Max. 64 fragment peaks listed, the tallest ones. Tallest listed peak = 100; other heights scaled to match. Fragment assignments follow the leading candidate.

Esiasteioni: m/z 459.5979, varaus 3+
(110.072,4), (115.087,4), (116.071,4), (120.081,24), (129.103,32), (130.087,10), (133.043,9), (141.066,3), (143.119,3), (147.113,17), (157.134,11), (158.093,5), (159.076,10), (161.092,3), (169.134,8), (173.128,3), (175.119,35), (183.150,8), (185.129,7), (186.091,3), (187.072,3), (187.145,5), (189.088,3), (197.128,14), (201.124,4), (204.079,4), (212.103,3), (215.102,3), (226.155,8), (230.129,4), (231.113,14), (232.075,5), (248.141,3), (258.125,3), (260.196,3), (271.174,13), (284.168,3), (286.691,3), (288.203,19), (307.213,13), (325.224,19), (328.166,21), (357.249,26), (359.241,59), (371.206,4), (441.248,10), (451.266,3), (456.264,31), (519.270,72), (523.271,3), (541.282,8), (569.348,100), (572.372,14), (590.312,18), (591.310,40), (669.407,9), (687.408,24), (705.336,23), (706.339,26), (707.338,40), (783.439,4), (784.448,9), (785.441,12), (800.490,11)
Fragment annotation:
| m/z | ion |
|---|---|
| 147.113 | y1 |
| 260.196 | y2 |
| 357.249 | y3 |
| 572.372 | y5 |
| 286.691 | y5++ |
| 687.408 | y6 |
| 800.490 | y7 |
| 451.266 | y8++ |
| 129.103 | y1-H2O |
| 130.087 | y1-NH3 |
| 258.125 | b2-H2O |
| 371.206 | b3-H2O |
| 248.141 | a2 |
| 120.081 | imm F |
Potential peptides:
  QFLSTLDSKPIK, probability 99%
Chemical formula: C63H105N15O19
Error: +0.5 ppm
Precursor neutral mass: 1375.772 Da

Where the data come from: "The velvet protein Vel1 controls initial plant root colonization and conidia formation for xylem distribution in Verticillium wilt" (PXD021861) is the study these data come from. Sampled organism(s): Verticillium dahliae JR2. Recorded for this sample: strain: JR2; material: mycelium; medium: potato dextrose medium; time: 72 h growth; extract: GFP-Trap affinity pull-down. The proteins were cleaved with trypsin. Data acquired on Q Exactive HF. The peak lists were processed by MaxQuant, which moves fragments of known charge to their 1+ m/z.